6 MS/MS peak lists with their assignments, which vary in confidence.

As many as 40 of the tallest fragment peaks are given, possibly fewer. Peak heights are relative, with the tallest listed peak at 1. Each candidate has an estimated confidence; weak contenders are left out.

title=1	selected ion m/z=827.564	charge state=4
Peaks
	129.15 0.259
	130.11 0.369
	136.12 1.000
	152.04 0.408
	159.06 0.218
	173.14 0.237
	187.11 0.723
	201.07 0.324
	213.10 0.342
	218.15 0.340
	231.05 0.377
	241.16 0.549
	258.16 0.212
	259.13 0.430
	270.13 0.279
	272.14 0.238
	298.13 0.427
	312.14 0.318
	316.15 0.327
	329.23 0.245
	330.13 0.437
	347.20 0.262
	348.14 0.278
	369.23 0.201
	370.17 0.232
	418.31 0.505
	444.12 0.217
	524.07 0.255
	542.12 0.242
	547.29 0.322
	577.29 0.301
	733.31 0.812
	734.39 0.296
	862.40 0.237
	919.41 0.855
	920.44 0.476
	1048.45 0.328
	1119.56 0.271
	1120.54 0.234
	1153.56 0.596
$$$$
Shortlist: none found

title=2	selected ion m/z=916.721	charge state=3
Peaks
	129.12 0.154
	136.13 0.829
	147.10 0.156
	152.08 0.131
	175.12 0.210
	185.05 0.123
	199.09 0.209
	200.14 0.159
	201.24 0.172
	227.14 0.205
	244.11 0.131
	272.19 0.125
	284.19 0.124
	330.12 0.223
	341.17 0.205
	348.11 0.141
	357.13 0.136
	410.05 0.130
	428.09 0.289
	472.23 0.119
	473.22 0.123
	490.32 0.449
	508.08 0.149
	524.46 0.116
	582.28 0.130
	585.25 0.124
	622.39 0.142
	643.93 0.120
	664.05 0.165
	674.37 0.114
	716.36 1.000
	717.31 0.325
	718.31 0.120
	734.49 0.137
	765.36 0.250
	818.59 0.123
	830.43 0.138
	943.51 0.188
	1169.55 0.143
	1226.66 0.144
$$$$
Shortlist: no peptide assigned

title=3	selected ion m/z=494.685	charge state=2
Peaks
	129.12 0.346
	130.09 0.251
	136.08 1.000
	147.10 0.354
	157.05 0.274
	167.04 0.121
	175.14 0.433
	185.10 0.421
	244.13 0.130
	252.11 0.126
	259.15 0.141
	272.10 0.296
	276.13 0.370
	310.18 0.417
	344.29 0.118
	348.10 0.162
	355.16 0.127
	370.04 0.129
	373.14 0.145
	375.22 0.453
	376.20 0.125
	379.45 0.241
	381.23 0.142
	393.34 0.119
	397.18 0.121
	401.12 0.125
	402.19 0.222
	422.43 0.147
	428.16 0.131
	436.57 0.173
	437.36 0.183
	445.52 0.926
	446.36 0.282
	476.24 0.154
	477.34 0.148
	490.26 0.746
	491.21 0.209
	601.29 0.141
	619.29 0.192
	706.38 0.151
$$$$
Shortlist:
- SDS[Phospho]EDVTR: 0.60
- S[Phospho]DSEDVTR: 0.40
Positional isomers that this scan does not fully resolve.
Identified fragments for the first candidate:
m/z 157.05: y1-H2O
m/z 175.14: y1
m/z 185.10: b2-H2O
m/z 259.15: y2-NH3
m/z 272.10: b3-H3PO4
m/z 276.13: y2
m/z 310.18: y5^2+
m/z 370.04: b3
m/z 375.22: y3
m/z 376.20: y3 isotope
m/z 401.12: b4-H3PO4
m/z 402.19: y7-H3PO4^2+
m/z 445.52: parent-H3PO4^2+
m/z 490.26: y4
m/z 491.21: y4 isotope
m/z 601.29: y5-H2O
m/z 619.29: y5

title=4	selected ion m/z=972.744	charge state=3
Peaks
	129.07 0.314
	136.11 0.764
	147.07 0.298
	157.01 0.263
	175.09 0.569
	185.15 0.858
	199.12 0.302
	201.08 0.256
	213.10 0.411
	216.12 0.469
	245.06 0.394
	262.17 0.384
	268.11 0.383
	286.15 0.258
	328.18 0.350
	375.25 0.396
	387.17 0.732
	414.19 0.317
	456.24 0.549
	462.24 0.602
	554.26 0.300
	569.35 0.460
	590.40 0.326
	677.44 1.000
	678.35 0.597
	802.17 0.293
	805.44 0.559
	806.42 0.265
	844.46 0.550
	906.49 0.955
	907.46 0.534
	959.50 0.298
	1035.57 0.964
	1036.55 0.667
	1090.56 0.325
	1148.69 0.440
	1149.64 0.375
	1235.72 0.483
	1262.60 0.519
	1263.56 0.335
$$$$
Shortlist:
- SQSSEGVS[Phospho]SLSSS[Phospho]PSNSLETQSQSLSR: 0.15
- SQSSEGVSS[Phospho]LSSS[Phospho]PSNSLETQSQSLSR: 0.10
- SQSS[Phospho]EGVSSLSSS[Phospho]PSNSLETQSQSLSR: 0.10
- SQSSEGVSSLSS[Phospho]S[Phospho]PSNSLETQSQSLSR: 0.05
Positional isomers that this scan does not fully resolve.
Identified fragments for the first candidate:
m/z 157.01: y1-H2O
m/z 175.09: y1
m/z 199.12: b2-NH3
m/z 216.12: b2
m/z 262.17: y2
m/z 286.15: b3-NH3
m/z 375.25: y3
m/z 462.24: y4
m/z 590.40: y5
m/z 677.44: y6
m/z 802.17: y15-H3PO4^2+
m/z 805.44: y7
m/z 806.42: y7 isotope
m/z 906.49: y8
m/z 907.46: y8 isotope
m/z 1035.57: y9
m/z 1036.55: y9 isotope
m/z 1148.69: y10
m/z 1149.64: y10 isotope
m/z 1235.72: y11
m/z 1262.60: b24-H2O^2+

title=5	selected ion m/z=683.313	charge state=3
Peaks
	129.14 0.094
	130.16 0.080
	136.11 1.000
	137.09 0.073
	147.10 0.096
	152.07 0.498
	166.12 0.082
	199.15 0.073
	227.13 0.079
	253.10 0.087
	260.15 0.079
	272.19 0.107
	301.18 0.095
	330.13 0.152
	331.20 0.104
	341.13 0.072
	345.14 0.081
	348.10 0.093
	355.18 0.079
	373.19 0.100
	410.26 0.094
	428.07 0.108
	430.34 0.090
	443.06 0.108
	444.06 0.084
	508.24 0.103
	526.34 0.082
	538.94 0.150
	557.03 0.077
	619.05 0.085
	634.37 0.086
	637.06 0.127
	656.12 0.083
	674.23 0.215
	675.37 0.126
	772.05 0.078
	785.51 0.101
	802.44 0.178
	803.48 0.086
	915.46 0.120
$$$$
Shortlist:
- KETS[Phospho]PETS[Phospho]LIQDEVALK: 0.35
- KETS[Phospho]PET[Phospho]SLIQDEVALK: 0.25
- KET[Phospho]S[Phospho]PETSLIQDEVALK: 0.20
- KET[Phospho]SPETS[Phospho]LIQDEVALK: 0.10
Positional isomers that this scan does not fully resolve.
Identified fragments for the first candidate:
m/z 147.10: y1
m/z 166.12: y3^2+
m/z 260.15: y2
m/z 331.20: y3 or a3
m/z 341.13: b3-H2O
m/z 430.34: y4
m/z 508.24: b4-H2O
m/z 674.23: y6
m/z 802.44: y7
m/z 803.48: y7 isotope
m/z 915.46: y8

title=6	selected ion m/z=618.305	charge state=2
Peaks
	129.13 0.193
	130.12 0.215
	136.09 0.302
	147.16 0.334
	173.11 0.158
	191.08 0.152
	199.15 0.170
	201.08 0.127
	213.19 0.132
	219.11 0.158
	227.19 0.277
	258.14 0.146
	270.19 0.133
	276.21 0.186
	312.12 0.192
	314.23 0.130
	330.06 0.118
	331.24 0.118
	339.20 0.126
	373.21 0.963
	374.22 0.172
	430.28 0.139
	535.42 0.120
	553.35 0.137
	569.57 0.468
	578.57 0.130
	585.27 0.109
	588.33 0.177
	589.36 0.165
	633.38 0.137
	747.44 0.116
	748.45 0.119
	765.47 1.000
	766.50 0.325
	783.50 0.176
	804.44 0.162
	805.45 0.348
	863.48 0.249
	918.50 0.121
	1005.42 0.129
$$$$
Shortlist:
- RLS[Phospho]LTPDPEK: 0.85
- RLSLT[Phospho]PDPEK: 0.15
Positional isomers that this scan does not fully resolve.
Identified fragments for the first candidate:
m/z 129.13: a1 or y1-H2O
m/z 130.12: y1-NH3
m/z 147.16: y1
m/z 258.14: y2-H2O
m/z 270.19: b2
m/z 276.21: y2
m/z 339.20: b3-H3PO4
m/z 373.21: y3
m/z 374.22: y3 isotope
m/z 553.35: b5-H3PO4
m/z 569.57: parent-H3PO4^2+
m/z 585.27: y5
m/z 633.38: b5-H2O
m/z 748.45: b6
m/z 765.47: b7-H3PO4
m/z 766.50: b7-H3PO4 isotope
m/z 863.48: b7

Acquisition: organism=Mus musculus. Analysis was carried out on Orbitrap Fusion Lumos. Low-resolution MS/MS; allow 0.5 m/z on fragment masses.